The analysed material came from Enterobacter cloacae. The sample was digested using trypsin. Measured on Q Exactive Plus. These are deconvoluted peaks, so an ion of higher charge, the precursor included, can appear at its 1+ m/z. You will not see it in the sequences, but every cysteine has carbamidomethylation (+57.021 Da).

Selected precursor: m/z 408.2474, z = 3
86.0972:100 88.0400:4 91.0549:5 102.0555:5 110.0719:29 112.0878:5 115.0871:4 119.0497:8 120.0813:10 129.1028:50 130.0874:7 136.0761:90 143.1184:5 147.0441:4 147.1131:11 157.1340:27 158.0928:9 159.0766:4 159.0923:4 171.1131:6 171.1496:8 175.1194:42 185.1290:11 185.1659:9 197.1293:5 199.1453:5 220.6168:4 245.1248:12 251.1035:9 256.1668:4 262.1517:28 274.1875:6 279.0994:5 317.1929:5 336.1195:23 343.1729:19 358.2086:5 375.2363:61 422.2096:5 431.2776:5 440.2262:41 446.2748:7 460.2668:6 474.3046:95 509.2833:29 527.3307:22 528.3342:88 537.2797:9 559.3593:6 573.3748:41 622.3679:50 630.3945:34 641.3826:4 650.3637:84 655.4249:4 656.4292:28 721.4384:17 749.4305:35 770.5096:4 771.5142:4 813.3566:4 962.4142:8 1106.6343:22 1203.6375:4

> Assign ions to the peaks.
mz,ion
175.1194,y1 +R
262.1517,y2 +S
375.2363,y3 +I
474.3046,y4 +V
573.3748,y5 +V
343.1729,b3 +DAR
440.2262,b4 +P
220.6168,b4^2
537.2797,b5 +P
650.3637,b6 +L
749.4305,b7 +V
158.0928,y1-NH3
245.1248,y2-NH3
358.2086,y3-NH3
88.0400,a1
159.0766,a2
509.2833,a5
622.3679,a6
721.4384,a7
171.1496,internal VV-CO
199.1453,internal VV
86.0972,imm. L/I
112.0878,imm. R-NH3

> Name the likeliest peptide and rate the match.
DARPPLVVISR
Certainty: very strong, 99%

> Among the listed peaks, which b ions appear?
b3, b4, b5, b6 and b7.